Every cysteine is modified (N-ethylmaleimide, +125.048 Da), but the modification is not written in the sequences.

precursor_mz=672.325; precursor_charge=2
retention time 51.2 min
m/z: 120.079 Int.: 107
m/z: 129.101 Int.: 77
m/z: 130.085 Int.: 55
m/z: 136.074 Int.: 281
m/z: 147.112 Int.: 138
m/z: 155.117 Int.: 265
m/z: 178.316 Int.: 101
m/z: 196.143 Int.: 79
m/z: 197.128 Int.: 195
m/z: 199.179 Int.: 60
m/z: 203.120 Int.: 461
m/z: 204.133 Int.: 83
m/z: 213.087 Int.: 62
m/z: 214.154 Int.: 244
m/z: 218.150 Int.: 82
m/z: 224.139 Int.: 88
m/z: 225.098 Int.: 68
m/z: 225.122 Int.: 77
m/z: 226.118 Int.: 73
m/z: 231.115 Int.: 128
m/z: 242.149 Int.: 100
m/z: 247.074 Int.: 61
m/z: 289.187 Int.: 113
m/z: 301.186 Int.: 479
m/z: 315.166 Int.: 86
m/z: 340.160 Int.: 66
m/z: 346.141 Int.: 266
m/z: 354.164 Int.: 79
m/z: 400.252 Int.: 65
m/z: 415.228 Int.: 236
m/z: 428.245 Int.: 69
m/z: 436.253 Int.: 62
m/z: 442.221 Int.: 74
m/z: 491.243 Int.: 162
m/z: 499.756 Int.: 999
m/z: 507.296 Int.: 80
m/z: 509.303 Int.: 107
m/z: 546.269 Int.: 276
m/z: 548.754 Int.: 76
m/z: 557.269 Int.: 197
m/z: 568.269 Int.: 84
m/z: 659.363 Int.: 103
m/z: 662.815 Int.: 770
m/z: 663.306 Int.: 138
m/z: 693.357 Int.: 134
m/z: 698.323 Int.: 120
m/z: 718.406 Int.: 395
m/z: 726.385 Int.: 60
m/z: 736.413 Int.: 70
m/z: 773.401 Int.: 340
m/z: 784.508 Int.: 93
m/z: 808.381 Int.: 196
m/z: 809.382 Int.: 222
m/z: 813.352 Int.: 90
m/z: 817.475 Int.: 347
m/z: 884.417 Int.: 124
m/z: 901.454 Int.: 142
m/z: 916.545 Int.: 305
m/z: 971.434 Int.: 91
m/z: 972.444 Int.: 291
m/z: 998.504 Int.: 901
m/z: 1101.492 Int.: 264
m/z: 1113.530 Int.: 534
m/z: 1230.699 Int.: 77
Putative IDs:
#1 VMDPQNIMNPGK	very strong
PTMs: none | Elemental formula: C56H94N16O18S2 | Calculated mass: 1342.6373 Da | Cleavages seen: 9 of 11 | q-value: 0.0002 | Observed mass: 1342.635 Da
What each peak is:
147.112,y1
204.133,y2
301.186,y3
415.228,y4
546.269,y5
773.401,y7
901.454,y8
998.504,y9
499.756,y9(2+)
1113.530,y10
557.269,y10(2+)
231.115,b2
346.141,b3
129.101,y1-18
130.085,y1-17
491.243,y9-17(2+)
548.754,y10-17(2+)
203.120,a2
213.087,internal DP
226.118,internal PQ
247.074,internal MD
340.160,internal PQN
698.323,internal PQNIMN
Another precursor seems to contribute: IGTGVVVGAGSVVTK (2+, m/z 672.40): y8 718.406, y9 817.475, y10 916.545, y14 1230.699

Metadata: The study covers Yarrowia lipolytica and Rhodotorula toruloides. The sample: strain: IFO0880; material: cells; method: label-free data-dependent acquisition, Orbitrap Fusion Lumos. Proteins were cut into peptides with trypsin. MS/MS fragmentation: HCD.